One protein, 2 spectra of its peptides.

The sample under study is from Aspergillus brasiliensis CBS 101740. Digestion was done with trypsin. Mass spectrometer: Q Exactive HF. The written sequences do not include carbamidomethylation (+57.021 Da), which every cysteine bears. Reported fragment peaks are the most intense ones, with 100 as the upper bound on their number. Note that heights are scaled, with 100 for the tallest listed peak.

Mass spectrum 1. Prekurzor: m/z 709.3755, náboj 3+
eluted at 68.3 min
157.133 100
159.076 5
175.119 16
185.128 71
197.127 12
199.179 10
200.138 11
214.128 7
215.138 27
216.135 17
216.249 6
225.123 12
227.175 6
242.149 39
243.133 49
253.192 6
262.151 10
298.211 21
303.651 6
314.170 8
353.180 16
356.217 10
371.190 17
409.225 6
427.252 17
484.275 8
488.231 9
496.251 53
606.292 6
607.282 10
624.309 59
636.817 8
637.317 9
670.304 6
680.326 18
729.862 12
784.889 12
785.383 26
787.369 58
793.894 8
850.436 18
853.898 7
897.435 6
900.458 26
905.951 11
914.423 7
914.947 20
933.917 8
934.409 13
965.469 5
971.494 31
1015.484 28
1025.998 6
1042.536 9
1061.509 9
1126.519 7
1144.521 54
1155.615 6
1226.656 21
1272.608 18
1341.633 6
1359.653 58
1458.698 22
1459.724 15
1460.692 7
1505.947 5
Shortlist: {"ALLELQVSKEDLYQSFSR": "99%"}
Ion assignments: a2 157.133, y1 175.119, b2 185.128, int LL-CO 199.179, int LE-CO 215.138, int SK 216.135, int LE-H2O 225.123, int LL 227.175, int LQ 242.149, int LE 243.133, y2 262.151, b3 298.211, y5-H2O++ 303.651, int ELQ-H2O 353.180, int LLE 356.217, int ELQ 371.190, y3 409.225, b4 427.252, int LELQ 484.275, y4 496.251, y5-H2O 606.292, y5-NH3 607.282, y5 624.309, y10++ 636.817, y10++ isotope 637.317, y11++ 680.326, y12++ 729.862, y13-H2O++ 784.889, y13-NH3++ 785.383, y6 787.369, y13++ 793.894, y14++ 850.436, y7 900.458, y15-H2O++ 905.951, y15++ 914.947, y16++ 971.494, y8 1015.484, y9-H2O 1126.519, y9 1144.521, b11 1226.656, y10 1272.608, y11-H2O 1341.633, y11 1359.653, y12 1458.698

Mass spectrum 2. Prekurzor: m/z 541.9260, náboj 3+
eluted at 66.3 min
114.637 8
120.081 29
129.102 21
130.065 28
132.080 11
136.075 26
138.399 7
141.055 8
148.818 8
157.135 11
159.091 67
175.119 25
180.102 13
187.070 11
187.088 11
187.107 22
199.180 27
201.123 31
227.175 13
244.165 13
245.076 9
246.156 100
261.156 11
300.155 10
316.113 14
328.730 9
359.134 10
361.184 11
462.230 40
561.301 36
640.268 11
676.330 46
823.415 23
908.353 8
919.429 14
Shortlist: {"LLADEYGWDVTDAR": "99%"}
Ion assignments: immonium Y 136.075, immonium W 159.091, y1 175.119, int AD 187.070, a2 199.180, int VT 201.123, b2 227.175, int DE 245.076, y2 246.156, int LAD 300.155, int ADE 316.113, int GWD 359.134, y3 361.184, y4 462.230, y5 561.301, y6 676.330, y8 919.429

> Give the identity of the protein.
Elongation factor 2 (ASPBRDRAFT_400991, A0A1L9UWY7).

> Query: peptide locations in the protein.
ALLELQVSKEDLYQSFSR (152-169), LLADEYGWDVTDAR (607-620).

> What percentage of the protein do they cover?
Sequence coverage: 32/832 residues, 4%.